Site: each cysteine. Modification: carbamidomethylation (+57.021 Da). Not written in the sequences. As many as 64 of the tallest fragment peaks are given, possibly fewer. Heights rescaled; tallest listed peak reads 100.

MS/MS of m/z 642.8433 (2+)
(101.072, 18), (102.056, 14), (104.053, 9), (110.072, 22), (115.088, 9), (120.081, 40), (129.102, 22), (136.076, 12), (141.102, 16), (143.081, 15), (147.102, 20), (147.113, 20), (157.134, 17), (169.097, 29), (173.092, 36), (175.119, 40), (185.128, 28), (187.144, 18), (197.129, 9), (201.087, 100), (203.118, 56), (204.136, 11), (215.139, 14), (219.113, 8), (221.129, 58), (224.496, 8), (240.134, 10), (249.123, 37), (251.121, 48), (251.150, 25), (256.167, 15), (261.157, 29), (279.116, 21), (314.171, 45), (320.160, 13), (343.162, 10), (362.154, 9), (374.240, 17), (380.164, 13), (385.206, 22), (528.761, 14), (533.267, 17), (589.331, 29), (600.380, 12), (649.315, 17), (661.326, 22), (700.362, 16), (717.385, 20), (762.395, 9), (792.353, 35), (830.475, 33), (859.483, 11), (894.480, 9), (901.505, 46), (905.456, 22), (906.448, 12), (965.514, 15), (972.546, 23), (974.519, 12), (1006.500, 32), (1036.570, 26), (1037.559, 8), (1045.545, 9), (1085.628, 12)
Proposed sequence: APAADCVVALAAR
Estimated confidence: 0.90
Competing matches: nothing close
Modifications: only the fixed ones; Molecular formula: C54H93N17O17S; Calculated mass: 1283.6656 Da; Matched intensity: 9%; Protein: Uncharacterized protein (CHLRE_09g400312v5, A0A2K3DCV1); Position in protein: 783-795; Species: Chlamydomonas reinhardtii; Neutral mass: 1283.672 Da
Peak annotations:
175.119 y1
600.380 y6
859.483 y8
1045.545 y10
169.097 b2
240.134 b3
141.102 a2
Likely also present: AELAALQSQLGGK, charge 2, m/z 643.36; its peaks: y1 147.113, b2 201.087, y2 204.136, y3 261.157, b3 314.171, y4 374.240, b4 385.206, y6 589.331, y7 717.385, y8 830.475, y9 901.505, y10 972.546, y11 1085.628

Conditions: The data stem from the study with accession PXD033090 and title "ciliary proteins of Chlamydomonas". Taxonomy: Chlamydomonas reinhardtii. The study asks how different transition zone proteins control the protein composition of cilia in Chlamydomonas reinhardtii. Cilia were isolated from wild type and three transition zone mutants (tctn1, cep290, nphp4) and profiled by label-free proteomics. Conditions of this sample: strain: 21gr (CC-1690, mt+); genotype: wild type; material: cilia. Enzyme: trypsin. Tandem mass spectra were obtained on Q Exactive HF by means of HCD fragmentation.